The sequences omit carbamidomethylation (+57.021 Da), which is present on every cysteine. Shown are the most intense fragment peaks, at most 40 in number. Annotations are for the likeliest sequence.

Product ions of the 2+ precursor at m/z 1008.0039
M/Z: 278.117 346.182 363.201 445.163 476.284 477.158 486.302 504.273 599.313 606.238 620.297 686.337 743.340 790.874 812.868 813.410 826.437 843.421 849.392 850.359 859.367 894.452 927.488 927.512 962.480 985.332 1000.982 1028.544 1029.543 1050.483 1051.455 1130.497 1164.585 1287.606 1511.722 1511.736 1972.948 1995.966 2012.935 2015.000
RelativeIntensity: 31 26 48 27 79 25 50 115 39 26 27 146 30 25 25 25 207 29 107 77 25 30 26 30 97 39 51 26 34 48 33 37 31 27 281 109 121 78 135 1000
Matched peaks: 2015.000 (precursor); 1511.722 (b(14)-H2O); 826.437 (y(7)); 504.273 (b(5)); 1511.736 (y(13)); 476.284 (a(5)); 486.302 (y(4)); 894.452 (y(15)++); 927.488 (y(8)); 1028.544 (y(9))
Call: LGGYLPEEQTTPENPTIR, 90%
Molecular formula: C88H139N23O31 | Theoretical neutral mass: 2014.0007 Da | Precursor mass error: -3.7 ppm | Cleavages seen: 6 of 17 | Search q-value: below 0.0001 | Precursor neutral mass: 2013.993 Da | Residues the ladder does not order: L1-G3, Y4-L5, P6-Q9, P12-N14, P15-R18
Probably co-isolated: VTNEYNESLLYSPEEPK/2 at m/z 1006.47, with 686.337 (y(6)); 849.392 (y(7)); 850.359 (b(7)); 962.480 (y(8))

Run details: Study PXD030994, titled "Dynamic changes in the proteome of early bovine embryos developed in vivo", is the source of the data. In terms of species, the sample is from Bos taurus. The proteins underwent trypsin digestion. Acquired on timsTOF Pro.